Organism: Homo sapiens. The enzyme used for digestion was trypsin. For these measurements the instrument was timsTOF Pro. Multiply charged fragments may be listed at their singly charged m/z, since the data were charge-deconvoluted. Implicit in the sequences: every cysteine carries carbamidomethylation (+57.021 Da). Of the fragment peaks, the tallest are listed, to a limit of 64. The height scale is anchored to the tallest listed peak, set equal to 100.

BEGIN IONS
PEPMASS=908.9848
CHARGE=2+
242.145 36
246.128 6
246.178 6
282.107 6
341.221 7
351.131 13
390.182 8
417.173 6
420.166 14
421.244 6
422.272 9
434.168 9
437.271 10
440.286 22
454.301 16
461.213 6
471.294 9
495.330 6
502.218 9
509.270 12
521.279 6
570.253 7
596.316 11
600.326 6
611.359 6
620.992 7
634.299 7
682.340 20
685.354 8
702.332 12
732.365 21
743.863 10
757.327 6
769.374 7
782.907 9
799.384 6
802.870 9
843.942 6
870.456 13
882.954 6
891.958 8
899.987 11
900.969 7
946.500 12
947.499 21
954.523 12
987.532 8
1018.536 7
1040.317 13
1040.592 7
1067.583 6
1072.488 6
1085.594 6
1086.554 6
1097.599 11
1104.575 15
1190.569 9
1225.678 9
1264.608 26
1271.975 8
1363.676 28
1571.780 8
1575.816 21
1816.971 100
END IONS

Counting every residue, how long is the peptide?
16 residues in total.

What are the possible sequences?
1. LQVIVCSATLHSFDVK: very high, 99%

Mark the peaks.
b2 (242.145), y2 (246.178), b3 (341.221), b4-NH3 (437.271), int(QVIV) (440.286), b4 (454.301), y9^2 (509.270), y12^2 (682.340), y6 (732.365), y15-NH3^2 (843.942), parent-H2O^2 (899.987), y8 (946.500), b9-H2O (954.523), b10-H2O (1067.583), b10 (1085.594), y10-H2O (1086.554), y10 (1104.575), y11 (1264.608), y12 (1363.676), b14 (1571.780), y14 (1575.816)

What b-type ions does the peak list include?
b2, b3, b4, b10 and b14.

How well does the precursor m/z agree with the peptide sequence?
From the calculated m/z, 908.9849, an error of -0.1 ppm follows.

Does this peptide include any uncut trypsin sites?
It has none.

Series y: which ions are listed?
y2, y6, y8, y9, y10, y11, y12 and y14.